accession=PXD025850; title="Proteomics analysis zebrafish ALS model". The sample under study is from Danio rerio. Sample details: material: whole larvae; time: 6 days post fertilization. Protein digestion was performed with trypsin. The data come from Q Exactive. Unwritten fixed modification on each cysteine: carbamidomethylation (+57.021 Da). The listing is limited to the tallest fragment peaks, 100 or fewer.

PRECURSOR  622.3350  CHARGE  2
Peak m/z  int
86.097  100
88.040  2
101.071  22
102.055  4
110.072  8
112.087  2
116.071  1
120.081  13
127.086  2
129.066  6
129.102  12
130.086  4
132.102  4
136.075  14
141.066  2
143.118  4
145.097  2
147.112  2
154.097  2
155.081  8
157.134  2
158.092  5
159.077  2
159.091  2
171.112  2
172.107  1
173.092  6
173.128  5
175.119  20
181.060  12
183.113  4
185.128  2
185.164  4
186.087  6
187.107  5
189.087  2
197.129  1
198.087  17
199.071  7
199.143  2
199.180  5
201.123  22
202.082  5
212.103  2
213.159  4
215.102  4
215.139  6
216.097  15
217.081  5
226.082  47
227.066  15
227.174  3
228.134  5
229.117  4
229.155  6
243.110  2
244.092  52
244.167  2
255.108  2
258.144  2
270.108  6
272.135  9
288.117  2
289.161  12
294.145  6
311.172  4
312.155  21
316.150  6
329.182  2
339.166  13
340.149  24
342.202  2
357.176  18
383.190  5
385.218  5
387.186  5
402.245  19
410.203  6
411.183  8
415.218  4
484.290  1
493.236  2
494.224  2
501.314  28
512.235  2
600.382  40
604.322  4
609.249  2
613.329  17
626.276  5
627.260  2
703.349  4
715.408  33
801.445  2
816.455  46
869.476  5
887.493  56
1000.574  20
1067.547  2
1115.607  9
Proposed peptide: QDIATDVVLNR
Certainty: 0.99
Modifications: none | Elemental formula: C52H90N16O19 | Precursor error: -1.1 ppm | Matched intensity: 78% | Protein match: Apolipoprotein Bb, tandem duplicate 1 isoform X1 (apobb.1, A0A8M2B7H0) | Residues: 177-187 | Protein's organism: Danio rerio | Measured neutral mass: 1242.655 Da | Order not shown by the fragments: none
Identified fragments:
Imm-L/I 86.097
Imm-D 88.040
a1 101.071
Imm-R-NH3 112.087
int(AT-CO) 145.097
int(AT-H2O) 155.081
int(IA-CO) 157.134
y1-NH3 158.092
int(AT) 173.092
y1 175.119
int(IA) 185.128
int(VL-CO) 185.164
int(DV-CO) 187.107
int(TD-CO) 189.087
int(TD-H2O) 199.071
int(VV) 199.143
int(DI-CO) 201.123
int(VL) 213.159
int(DV) 215.102
a2 216.097
int(TD) 217.081
b2-H2O 226.082
b2-NH3 227.066
int(LN) 228.134
int(DI) 229.117
b2 244.092
int(ATD-H2O) 270.108
y2-NH3 272.135
int(ATD) 288.117
y2 289.161
int(TDV) 316.150
a3 329.182
b3-H2O 339.166
b3-NH3 340.149
b3 357.176
y3-NH3 385.218
int(ATDV) 387.186
y3 402.245
b4-H2O 410.203
b4-NH3 411.183
int(TDVV) 415.218
y4-NH3 484.290
y4 501.314
b5-NH3 512.235
y5 600.382
p-H2O^2+ 613.329
b6-H2O 626.276
b6-NH3 627.260
y6 715.408
y7 816.455
y8-H2O 869.476
y8 887.493
y9 1000.574
y10 1115.607